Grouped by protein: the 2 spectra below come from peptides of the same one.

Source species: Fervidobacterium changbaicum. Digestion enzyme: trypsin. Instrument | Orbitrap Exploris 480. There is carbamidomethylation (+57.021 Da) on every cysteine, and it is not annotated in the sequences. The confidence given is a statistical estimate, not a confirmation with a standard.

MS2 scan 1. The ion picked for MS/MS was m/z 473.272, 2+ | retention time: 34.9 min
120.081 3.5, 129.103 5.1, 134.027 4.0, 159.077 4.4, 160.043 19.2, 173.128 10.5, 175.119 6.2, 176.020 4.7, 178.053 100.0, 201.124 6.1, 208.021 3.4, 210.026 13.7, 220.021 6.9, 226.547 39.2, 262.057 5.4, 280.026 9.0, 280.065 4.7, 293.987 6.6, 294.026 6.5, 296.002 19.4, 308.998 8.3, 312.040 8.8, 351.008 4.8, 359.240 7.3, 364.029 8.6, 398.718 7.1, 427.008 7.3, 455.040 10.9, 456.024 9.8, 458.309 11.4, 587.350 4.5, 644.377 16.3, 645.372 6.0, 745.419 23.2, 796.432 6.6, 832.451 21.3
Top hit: LSTGEVLAR [0.99]
Peak annotations: {"a2": 173.128, "y1": 175.119, "b2": 201.124, "y3": 359.240, "y4": 458.309, "y5": 587.350, "y6": 644.377, "y7": 745.419, "y8": 832.451}

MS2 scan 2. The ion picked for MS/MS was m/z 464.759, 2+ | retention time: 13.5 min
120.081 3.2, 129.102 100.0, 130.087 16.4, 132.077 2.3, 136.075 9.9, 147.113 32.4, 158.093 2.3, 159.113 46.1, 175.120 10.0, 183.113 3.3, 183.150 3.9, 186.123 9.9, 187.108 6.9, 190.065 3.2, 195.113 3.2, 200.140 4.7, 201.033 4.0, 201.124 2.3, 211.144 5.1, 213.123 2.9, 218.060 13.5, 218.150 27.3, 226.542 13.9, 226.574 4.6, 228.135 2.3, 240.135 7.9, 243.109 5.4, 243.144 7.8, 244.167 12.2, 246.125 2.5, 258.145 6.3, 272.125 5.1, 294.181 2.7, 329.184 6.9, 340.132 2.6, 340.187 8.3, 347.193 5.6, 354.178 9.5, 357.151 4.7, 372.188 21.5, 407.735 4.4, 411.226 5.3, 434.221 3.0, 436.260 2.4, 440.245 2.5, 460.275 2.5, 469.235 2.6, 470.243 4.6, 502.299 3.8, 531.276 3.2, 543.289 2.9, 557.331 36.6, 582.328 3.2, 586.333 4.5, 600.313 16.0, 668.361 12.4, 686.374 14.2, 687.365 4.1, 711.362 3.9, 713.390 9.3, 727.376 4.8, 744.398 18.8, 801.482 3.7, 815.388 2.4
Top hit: GGKEPLEAK [0.99]
Peak annotations: {"y1-H2O": 129.102, "y1-NH3": 130.087, "y1": 147.113, "y2-H2O": 200.140, "y2-NH3": 201.124, "y2": 218.150, "b3": 243.144, "y3-H2O": 329.184, "internal-EPL": 340.187, "y3": 347.193, "b4-H2O": 354.178, "b4": 372.188, "y7^2+": 407.735, "internal-PLEA": 411.226, "y4": 460.275, "b5": 469.235, "y5": 557.331, "b6": 582.328, "y6-H2O": 668.361, "y6": 686.374, "b7": 711.362}

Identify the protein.
Iron ABC transporter substrate-binding protein (CBS1_07580, A0ABX5QUD5).

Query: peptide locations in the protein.
LSTGEVLAR (39-47), GGKEPLEAK (239-247).

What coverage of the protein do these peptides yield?
Coverage: 18 of 313 residues, 6%.